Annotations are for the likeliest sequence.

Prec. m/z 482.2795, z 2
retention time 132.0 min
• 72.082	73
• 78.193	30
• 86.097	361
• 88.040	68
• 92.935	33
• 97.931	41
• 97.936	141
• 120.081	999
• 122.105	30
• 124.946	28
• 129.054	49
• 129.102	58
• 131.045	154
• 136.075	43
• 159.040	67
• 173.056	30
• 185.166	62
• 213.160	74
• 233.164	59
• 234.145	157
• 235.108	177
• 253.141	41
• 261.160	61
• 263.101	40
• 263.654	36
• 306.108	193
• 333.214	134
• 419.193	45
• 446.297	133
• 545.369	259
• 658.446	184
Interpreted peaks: {"234.145": "y2 +SK", "333.214": "y3 +V", "446.297": "y4 +L", "545.369": "y5 +V", "658.446": "y6 +L", "159.040": "b1 +[Carbamyl]-D", "306.108": "b2 +F", "419.193": "b3 +L", "129.102": "y1-18", "131.045": "a1", "185.166": "int LV-28", "213.160": "int LV", "233.164": "int FL-28", "261.160": "int FL", "72.082": "V immonium", "86.097": "L/I immonium", "88.040": "D immonium", "120.081": "F immonium"}
Best match: [Carbamyl]-DFLVLVSK (confidence 85%)
Mods: carbamylation on the N-terminus
Chemical formula: C45H74N10O13
Calculated monoisotopic mass: 962.5437 Da
Precursor mass error: +0.8 ppm
Share of listed intensity explained: 81%
Bonds covered: 6 of 7
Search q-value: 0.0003
Order taken from the database: S7-K8

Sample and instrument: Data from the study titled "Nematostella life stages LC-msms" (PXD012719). Sample species: Nematostella vectensis. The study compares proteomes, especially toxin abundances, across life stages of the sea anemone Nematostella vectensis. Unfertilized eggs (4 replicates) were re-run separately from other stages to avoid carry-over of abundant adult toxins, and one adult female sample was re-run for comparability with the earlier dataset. The sample was digested using trypsin. The fragmentation method was HCD, and the measurements were made on Q Exactive.